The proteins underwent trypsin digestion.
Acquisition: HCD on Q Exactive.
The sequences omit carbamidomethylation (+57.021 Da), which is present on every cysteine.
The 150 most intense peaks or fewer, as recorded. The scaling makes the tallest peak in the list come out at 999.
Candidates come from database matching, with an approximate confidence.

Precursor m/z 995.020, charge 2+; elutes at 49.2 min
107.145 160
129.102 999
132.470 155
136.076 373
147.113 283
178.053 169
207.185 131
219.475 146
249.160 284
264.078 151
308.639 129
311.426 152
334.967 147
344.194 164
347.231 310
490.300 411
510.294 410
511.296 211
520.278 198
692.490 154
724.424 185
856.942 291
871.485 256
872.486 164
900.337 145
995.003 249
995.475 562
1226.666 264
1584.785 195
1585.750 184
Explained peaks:
147.113 → y1
347.231 → y3
510.294 → y4
724.424 → y6
871.485 → y7
1226.666 → y10
1584.785 → y13
856.942 → y14^2
520.278 → b4
129.102 → y1-18
249.160 → a2
136.076 → Y immonium
511.296 → y4+i
872.486 → y7+i
Proposed peptides:
1. YLKDNENQIFTIYSIK (prob. 99%)
Modified residues: none
Chemical formula: C92H141N21O28
Calculated mass: 1988.0255 Da
Bond coverage: 9 of 15
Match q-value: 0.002